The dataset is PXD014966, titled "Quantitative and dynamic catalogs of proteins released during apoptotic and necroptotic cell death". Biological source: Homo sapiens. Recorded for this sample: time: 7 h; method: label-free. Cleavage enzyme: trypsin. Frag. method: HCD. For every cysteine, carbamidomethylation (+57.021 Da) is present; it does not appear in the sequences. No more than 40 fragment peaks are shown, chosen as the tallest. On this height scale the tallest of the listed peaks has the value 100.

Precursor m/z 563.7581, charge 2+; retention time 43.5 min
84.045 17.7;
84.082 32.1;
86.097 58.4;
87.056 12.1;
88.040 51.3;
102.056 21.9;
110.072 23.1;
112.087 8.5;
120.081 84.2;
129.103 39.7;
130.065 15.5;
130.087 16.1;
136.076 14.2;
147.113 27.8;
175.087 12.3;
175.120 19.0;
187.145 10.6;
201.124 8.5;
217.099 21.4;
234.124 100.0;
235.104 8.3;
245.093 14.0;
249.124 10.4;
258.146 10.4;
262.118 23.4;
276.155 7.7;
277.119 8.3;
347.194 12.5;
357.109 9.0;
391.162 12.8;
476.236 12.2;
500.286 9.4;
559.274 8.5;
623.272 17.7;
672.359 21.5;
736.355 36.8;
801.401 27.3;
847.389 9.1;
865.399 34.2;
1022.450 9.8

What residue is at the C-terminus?
Lysine (K)

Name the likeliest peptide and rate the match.
  NFELM(+15.99)EAEK, 0.99

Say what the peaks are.
147.113 = y1, 276.155 = y2, 347.194 = y3, 476.236 = y4, 623.272 = y5, 736.355 = y6, 865.399 = y7, 262.118 = b2, 391.162 = b3, 129.103 = y1-H2O, 130.087 = y1-NH3, 258.146 = y2-H2O, 559.274 = y5-CH4SO, 672.359 = y6-CH4SO, 801.401 = y7-CH4SO, 847.389 = y7-H2O, 245.093 = b2-NH3, 87.056 = a1, 234.124 = a2, 249.124 = int FE-CO, 277.119 = int FE, 84.045 = imm(E-H2O), 84.082 = imm(K-NH3), 86.097 = imm(L/I), 102.056 = imm(E), 120.081 = imm(F)

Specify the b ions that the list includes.
b2 and b3.

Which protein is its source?
Erlin-1 (ERLIN1, O75477), residues 184 to 192.

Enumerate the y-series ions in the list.
y1, y2, y3, y4, y5, y6 and y7.